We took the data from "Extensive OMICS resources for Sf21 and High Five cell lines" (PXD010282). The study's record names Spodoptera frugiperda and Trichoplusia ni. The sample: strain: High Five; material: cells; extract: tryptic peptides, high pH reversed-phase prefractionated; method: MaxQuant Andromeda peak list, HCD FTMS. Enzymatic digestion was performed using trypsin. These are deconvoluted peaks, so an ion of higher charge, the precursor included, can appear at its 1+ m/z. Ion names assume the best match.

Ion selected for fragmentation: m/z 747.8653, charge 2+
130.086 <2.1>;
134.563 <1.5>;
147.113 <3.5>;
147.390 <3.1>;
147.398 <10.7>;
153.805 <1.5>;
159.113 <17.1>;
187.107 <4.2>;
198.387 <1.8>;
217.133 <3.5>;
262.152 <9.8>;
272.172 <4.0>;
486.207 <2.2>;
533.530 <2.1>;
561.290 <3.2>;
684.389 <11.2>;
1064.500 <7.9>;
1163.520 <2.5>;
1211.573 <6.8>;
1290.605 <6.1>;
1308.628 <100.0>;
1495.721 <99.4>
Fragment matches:
ion	m/z
y1-NH3	130.086
y1	147.113
a2	159.113
b2	187.107
y5	561.290
y9	1064.500
y10	1211.573
y11-H2O	1290.605
y11	1308.628
Assignment: SVPFSMREPSTEK [0.90]
Error: -1.6 ppm
Bond coverage: 5 of 12
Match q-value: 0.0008
Source protein: Uncharacterized protein LOC113492256 (LOC113492256, A0A7E5VB19)
Location: 357-369
Taxon: Trichoplusia ni
Measured neutral mass: 1493.716 Da